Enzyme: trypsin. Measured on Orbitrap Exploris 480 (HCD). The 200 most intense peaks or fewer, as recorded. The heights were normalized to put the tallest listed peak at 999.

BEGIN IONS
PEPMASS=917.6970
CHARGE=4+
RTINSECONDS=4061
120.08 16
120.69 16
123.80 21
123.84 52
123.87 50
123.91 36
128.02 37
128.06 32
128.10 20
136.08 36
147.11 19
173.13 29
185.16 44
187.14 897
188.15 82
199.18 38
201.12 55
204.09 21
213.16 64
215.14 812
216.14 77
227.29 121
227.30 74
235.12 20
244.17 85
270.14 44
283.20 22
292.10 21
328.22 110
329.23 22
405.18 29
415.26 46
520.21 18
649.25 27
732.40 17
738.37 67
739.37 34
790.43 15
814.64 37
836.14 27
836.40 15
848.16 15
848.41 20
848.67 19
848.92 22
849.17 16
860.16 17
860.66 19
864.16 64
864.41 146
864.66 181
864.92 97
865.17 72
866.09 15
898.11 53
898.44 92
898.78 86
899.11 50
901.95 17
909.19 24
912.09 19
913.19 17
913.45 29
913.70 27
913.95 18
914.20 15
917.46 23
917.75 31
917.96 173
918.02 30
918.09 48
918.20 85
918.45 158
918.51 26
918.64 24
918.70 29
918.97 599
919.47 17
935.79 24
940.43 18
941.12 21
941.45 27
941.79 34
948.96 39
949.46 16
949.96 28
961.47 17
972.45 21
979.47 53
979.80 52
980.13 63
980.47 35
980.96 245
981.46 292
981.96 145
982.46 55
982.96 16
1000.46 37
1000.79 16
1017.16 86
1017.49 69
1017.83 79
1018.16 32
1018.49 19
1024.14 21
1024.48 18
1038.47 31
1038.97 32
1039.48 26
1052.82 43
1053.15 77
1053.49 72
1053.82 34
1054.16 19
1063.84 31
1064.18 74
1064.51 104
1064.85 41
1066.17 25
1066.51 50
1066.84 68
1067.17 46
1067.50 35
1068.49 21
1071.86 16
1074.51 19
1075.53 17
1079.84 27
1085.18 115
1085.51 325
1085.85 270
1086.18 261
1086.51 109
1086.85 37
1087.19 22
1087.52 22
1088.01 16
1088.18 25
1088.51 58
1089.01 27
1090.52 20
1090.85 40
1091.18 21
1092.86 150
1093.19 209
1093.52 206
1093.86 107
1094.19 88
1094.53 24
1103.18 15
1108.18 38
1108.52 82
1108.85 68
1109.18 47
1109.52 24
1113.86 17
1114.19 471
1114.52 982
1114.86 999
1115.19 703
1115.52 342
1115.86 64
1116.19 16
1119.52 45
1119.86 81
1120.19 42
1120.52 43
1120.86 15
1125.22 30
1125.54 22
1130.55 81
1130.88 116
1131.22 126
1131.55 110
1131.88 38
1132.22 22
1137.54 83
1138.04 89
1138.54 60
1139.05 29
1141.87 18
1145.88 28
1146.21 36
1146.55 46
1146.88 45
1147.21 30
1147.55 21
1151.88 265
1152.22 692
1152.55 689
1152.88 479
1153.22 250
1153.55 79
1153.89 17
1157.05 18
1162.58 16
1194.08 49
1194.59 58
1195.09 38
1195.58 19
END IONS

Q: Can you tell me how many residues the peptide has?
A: 32 amino acid residues.

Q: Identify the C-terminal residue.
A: The residue is lysine (K).

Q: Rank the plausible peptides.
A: TLISGM(ox)IDEPHAIVVDPLRGTM(ox)YWSDWGNHPK
Chance of being right: 99%

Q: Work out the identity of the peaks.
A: 1114.86: y29^3 2nd isotope | 1114.52: y29^3 isotope | 187.14: a2 | 215.14: b2 | 1115.19: y29^3 3rd isotope | 1152.22: y30^3 isotope | 1152.55: y30^3 2nd isotope | 1152.88: y30^3 3rd isotope | 1114.19: y29^3 | 1085.51: y28^3 isotope | 981.46: y16^2 isotope | 1085.85: y28^3 2nd isotope | 1151.88: y30^3 | 1086.18: y28^3 3rd isotope | 980.96: y16^2 | 864.66: y30^4 2nd isotope | 864.41: y30^4 isotope | 981.96: y16^2 2nd isotope | 1085.18: y28^3 | 328.22: b3 | 864.92: y30^4 3rd isotope | 898.44: y23^3 isotope | 1138.04: y19^2 isotope | 898.78: y23^3 2nd isotope | 1017.16: y26^3 | 244.17: y2 | 1137.54: y19^2 | 188.15: a2 isotope | 1017.83: y26^3 2nd isotope | 216.14: b2 isotope | 1017.49: y26^3 isotope | 1066.84: y27^3 2nd isotope | 738.37: y6 | 864.16: y30^4 | 213.16: internal-IV | 980.13: y25^3 2nd isotope | 1138.54: y19^2 2nd isotope | 1194.59: y20^2 isotope | 982.46: y16^2 3rd isotope | 201.12: internal-IS | 979.47: y25^3 | 898.11: y23^3 | 979.80: y25^3 isotope | 899.11: y23^3 3rd isotope | 1066.51: y27^3 isotope | 1194.08: y20^2 | 1067.17: y27^3 3rd isotope | 415.26: b4 | 185.16: internal-IV-CO | 948.96: y16-CH4SO^2 | 1195.09: y20^2 2nd isotope | 136.08: imm. Y | 980.47: y25^3 3rd isotope | 941.79: y24^3 2nd isotope | 739.37: y6 isotope | 1018.16: y26^3 3rd isotope | 1038.97: y17^2 isotope | 1038.47: y17^2 | 405.18: internal-ISGM(ox) | 173.13: internal-IS-CO | 913.45: precursor-NH3^4 | 1139.05: y19^2 3rd isotope | 949.96: y16-CH4SO^2 2nd isotope | 913.70: precursor-NH3^4 isotope | 941.45: y24^3 isotope | 1039.48: y17^2 2nd isotope | 1066.17: y27^3 | 329.23: b3 isotope | 941.12: y24^3 | 292.10: internal-SGM(ox) | 972.45: y16-NH3^2 | 235.12: internal-PH | 1195.58: y20^2 3rd isotope | 147.11: y1 | 940.43: y8 | 913.95: precursor-NH3^4 2nd isotope | 732.40: b7 | 913.19: precursor-H2O^4 | 949.46: y16-CH4SO^2 isotope | 914.20: precursor-NH3^4 3rd isotope